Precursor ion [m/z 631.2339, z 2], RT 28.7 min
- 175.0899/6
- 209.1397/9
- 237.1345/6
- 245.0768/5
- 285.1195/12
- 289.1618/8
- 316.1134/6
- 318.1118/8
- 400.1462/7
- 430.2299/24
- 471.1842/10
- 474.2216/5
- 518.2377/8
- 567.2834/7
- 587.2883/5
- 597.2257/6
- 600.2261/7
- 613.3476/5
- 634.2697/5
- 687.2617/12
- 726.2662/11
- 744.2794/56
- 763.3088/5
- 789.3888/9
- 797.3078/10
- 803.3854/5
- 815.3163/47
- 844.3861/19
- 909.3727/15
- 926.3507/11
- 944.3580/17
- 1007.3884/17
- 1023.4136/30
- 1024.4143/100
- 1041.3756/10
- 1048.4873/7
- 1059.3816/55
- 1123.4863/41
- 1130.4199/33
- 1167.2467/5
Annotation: 285.1195 (y2+), 400.1462 (y3+), 471.1842 (y4+), 600.2261 (y5+), 687.2617 (y6+), 744.2794 (y7+), 815.3163 (y8+), 944.3580 (y9+), 1059.3816 (y10+), 1130.4199 (y11+), 318.1118 (b3+), 726.2662 (y7-H2O+), 797.3078 (y8-H2O+), 926.3507 (y9-H2O+), 1041.3756 (y10-H2O+), 175.0899 (a2+), 245.0768 (internal-DE), 316.1134 (internal-ADE)
Interpretation: MADEAGSEADHE [very high]
Formula: C48H72N14O24S
Monoisotopic mass: 1260.4565 Da
Error: -2.5 ppm
Bond coverage: 10 of 11
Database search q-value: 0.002
Protein match: Fibrinogen alpha chain (FGA, P02671)
Protein positions: 603-614
Taxon: Homo sapiens
Precursor neutral mass: 1260.453 Da

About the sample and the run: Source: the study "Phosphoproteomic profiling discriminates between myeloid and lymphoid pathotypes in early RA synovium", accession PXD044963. The sample was sourced from Homo sapiens. Experimental condition: material: synovial tissue biopsy; clinical group: rheumatoid arthritis, myeloid pathotype; treatment: none (treatment-naive); extract: total proteome. Enzyme: trypsin. Source instrument: Q Exactive.